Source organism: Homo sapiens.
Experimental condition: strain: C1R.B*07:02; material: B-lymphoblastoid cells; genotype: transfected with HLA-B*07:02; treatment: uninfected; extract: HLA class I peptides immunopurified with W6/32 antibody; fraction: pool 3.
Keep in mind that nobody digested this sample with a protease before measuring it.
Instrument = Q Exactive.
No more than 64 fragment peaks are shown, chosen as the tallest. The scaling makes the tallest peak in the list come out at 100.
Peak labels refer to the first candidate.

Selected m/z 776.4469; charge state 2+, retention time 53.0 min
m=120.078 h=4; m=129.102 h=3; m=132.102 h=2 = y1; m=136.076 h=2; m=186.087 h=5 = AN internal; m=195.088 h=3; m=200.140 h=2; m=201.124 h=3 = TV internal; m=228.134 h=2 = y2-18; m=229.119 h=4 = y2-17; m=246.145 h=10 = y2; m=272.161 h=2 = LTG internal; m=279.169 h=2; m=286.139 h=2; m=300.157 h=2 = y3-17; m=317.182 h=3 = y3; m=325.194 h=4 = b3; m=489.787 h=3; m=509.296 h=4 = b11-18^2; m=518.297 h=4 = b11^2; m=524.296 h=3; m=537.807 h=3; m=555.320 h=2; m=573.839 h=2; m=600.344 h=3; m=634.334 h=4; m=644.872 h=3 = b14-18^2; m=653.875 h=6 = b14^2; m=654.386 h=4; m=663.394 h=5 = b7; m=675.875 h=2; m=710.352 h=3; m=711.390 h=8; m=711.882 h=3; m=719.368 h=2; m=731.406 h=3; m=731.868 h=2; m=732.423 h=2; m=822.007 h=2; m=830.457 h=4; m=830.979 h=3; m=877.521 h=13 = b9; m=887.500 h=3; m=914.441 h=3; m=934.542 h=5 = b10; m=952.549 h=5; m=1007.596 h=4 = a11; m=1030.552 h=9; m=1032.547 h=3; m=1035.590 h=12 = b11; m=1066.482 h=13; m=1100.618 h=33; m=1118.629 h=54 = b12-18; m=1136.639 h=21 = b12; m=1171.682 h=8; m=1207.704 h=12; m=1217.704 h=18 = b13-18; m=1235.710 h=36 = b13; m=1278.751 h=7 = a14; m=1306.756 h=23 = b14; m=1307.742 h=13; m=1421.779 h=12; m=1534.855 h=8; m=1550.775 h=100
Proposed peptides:
- APRPGALLTGTTVANL | firm
Molecular formula: C68H118N20O21
Theoretical neutral mass: 1550.8780 Da
Precursor mass error: +0.8 ppm
Bond coverage: 9 of 15
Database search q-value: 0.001
Source protein: E1A-binding protein p400 (EP400, Q96L91)
Protein positions: 2867-2882
Species: Homo sapiens
Order not fixed by the main ion series: A1-R3, P4-L7, L8-T9